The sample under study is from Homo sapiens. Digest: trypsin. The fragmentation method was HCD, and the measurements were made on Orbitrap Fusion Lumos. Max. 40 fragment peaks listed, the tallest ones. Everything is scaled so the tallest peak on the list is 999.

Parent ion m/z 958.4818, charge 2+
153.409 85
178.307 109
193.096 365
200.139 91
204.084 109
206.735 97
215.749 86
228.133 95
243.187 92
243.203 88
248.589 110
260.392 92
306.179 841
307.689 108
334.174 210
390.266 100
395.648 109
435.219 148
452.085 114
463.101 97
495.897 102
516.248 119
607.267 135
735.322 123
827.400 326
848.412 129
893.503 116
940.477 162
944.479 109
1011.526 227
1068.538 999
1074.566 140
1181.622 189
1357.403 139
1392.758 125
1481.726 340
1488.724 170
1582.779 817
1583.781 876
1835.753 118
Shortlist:
#1 (+57.02)-YITGDQLGALYQDFVR (moderate, 70%)
Annotation: {"1068.54": "y9", "1583.78": "y14+i", "306.18": "a2", "1582.78": "y14", "193.10": "a1", "1481.73": "y13", "827.40": "y6", "1011.53": "y8", "334.17": "b2", "1181.62": "y10", "940.48": "y7", "435.22": "b3", "607.27": "b5", "848.41": "b7", "735.32": "b6"}